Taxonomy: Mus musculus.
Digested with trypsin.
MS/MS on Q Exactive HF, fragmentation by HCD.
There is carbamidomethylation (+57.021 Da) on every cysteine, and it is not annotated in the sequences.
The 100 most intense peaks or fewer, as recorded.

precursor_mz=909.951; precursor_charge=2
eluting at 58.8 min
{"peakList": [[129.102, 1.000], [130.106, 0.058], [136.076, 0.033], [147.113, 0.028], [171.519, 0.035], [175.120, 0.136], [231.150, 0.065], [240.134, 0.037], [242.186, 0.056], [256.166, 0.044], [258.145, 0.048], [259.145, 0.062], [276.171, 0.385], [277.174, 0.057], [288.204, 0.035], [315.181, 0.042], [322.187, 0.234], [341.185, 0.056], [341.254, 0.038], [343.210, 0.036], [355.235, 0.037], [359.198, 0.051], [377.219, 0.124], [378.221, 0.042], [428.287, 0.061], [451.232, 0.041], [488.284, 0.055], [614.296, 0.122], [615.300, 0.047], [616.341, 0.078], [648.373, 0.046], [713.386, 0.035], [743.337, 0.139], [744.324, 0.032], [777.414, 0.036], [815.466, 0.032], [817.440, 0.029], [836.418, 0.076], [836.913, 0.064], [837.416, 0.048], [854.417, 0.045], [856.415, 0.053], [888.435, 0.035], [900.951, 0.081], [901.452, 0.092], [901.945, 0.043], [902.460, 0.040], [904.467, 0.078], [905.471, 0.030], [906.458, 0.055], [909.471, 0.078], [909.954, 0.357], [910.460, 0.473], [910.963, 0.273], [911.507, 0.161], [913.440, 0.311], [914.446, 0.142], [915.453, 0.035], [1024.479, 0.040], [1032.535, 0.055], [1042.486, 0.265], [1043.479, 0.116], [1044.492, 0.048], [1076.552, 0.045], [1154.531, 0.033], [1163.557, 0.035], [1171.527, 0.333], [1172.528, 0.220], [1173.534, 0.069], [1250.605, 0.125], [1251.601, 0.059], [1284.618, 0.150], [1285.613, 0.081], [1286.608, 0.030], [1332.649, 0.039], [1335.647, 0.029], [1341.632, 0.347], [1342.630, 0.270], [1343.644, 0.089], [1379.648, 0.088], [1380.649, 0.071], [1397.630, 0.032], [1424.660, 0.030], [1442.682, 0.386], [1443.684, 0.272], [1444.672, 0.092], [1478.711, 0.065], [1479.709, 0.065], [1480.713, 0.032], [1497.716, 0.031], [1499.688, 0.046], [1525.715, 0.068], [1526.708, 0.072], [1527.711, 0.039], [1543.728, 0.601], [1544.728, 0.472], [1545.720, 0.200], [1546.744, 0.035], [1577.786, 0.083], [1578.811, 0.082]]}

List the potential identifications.
FKTTGLEEGIEYEFR (prob. 99%)

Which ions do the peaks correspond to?
175.120 (y1); 322.187 (y2); 451.232 (y3); 614.296 (y4); 743.337 (y5); 856.415 (y6); 913.440 (y7); 1042.486 (y8); 1171.527 (y9); 1284.618 (y10); 1341.632 (y11); 1442.682 (y12); 1543.728 (y13); 836.418 (y14 2+); 276.171 (b2); 377.219 (b3); 648.373 (b6); 777.414 (b7); 906.458 (b8); 1076.552 (b10); 1497.716 (b13); 1024.479 (y8-H2O); 1424.660 (y12-H2O); 1525.715 (y13-H2O); 1526.708 (y13-NH3); 259.145 (b2-NH3); 888.435 (b8-H2O); 900.951 (prec-H2O 2+); 909.954 (prec 2+); 136.076 (imm. Y); 277.174 (b2 M+1); 378.221 (b3 M+1); 615.300 (y4 M+1); 836.913 (y14 2+ M+1); 837.416 (y14 2+ M+2); 901.452 (prec-H2O 2+ M+1); 910.460 (prec 2+ M+1); 910.963 (prec 2+ M+2); 914.446 (y7 M+1); 915.453 (y7 M+2); 1172.528 (y9 M+1); 1173.534 (y9 M+2); 1285.613 (y10 M+1); 1286.608 (y10 M+2); 1342.630 (y11 M+1); 1343.644 (y11 M+2); 1443.684 (y12 M+1); 1527.711 (y13-NH3 M+1); 1544.728 (y13 M+1); 1545.720 (y13 M+2)